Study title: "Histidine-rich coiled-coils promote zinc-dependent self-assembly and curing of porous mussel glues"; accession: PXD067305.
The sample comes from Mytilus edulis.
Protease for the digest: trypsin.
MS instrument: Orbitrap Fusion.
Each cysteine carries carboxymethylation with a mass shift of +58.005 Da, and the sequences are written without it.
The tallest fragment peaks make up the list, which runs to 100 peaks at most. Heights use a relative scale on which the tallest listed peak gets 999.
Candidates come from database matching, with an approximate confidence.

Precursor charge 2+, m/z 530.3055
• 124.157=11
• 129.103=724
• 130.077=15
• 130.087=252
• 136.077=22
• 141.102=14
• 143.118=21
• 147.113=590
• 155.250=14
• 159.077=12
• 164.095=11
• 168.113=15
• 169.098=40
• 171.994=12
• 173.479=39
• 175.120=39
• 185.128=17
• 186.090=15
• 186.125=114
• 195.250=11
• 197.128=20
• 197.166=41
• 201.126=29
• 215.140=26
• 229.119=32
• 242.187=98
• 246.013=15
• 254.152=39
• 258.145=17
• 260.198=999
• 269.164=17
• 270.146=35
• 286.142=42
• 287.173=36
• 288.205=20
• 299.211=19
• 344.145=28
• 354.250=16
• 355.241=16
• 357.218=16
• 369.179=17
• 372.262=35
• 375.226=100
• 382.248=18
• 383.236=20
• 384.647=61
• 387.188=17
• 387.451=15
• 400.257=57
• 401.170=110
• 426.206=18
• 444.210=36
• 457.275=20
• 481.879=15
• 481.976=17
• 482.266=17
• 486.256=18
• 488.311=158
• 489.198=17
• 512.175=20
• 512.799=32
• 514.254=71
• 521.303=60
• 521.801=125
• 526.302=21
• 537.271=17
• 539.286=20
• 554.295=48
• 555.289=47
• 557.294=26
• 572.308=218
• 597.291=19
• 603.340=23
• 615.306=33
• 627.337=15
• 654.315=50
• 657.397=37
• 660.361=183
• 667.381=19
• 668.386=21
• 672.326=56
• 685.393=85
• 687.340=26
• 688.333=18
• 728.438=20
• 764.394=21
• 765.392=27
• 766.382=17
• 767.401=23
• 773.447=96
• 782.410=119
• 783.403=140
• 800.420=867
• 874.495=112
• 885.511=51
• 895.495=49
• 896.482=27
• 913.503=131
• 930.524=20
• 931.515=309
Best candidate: KGTLGDIDIK [very high, 99%]
Mods: none
Elemental formula: C46H82N12O16
Precursor mass error: -0.7 ppm
Intensity explained: 81%
Cleavages seen: 9 of 9
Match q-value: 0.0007
Protein match: FLNA (MEDL_20938, A0A8S3RF35)
Position in protein: 48-57
Stretches of unproven order: none
Annotated peaks: 129.103 (y1-H2O), 130.087 (y1-NH3), 147.113 (y1), 159.077 (int(GT)), 168.113 (b2-H2O), 169.098 (b2-NH3), 186.125 (b2), 197.128 (int(TL-H2O)), 201.126 (int(DI-CO)), 215.140 (int(TL)), 229.119 (int(DI)), 242.187 (y2-H2O), 260.198 (y2), 269.164 (b3-H2O), 270.146 (b3-NH3), 286.142 (int(LGD)), 287.173 (b3), 344.145 (int(DID)), 357.218 (y3-H2O), 372.262 (a4), 375.226 (y3), 382.248 (b4-H2O), 387.188 (int(TLGD)), 400.257 (b4), 401.170 (int(GDID)), 457.275 (b5), 488.311 (y4), 521.303 (p-H2O²⁺), 521.801 (p-NH3²⁺), 554.295 (b6-H2O), 572.308 (b6), 603.340 (y5), 657.397 (a7), 660.361 (y6), 667.381 (b7-H2O), 685.393 (b7), 773.447 (y7), 782.410 (b8-H2O), 800.420 (b8), 874.495 (y8), 885.511 (a9), 895.495 (b9-H2O), 896.482 (b9-NH3), 913.503 (b9), 931.515 (y9)